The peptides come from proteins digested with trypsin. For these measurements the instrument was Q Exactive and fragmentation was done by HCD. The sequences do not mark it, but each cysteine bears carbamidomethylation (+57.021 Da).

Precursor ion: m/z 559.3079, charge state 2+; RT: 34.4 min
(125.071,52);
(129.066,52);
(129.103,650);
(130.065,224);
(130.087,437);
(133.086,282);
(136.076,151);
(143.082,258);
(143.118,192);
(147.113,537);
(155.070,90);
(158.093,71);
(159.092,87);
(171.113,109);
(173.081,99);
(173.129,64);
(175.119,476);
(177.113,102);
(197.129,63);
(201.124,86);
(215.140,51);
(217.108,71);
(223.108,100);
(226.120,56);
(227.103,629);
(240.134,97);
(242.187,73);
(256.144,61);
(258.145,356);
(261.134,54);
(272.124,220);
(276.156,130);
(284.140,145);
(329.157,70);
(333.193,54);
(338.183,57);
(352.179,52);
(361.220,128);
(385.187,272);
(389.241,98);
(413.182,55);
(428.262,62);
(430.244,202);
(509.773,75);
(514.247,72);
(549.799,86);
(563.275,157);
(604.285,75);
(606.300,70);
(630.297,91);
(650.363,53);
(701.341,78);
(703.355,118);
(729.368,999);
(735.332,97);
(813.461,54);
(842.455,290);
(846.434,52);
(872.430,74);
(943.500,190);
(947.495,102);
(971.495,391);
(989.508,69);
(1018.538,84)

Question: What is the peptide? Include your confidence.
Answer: VATRWDIQ(deam)K
Estimated confidence: 99%

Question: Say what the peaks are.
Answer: 129.103 (y1-H2O), 130.087 (y1-NH3), 143.118 (a2), 147.113 (y1), 159.092 (immonium W), 171.113 (b2), 258.145 (y2-H2O), 276.156 (y2), 389.241 (y3), 428.262 (b4), 509.773 (y8^2), 729.368 (b6), 842.455 (b7), 943.500 (a8), 947.495 (y7), 971.495 (b8), 1018.538 (y8)

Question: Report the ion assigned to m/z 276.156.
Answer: Ion y2 is the peak at m/z 276.156: the last 2 residues (QK), charge 1+.

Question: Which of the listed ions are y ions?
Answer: y1, y2, y3, y7 and y8.

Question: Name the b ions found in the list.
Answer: b2, b4, b6, b7 and b8.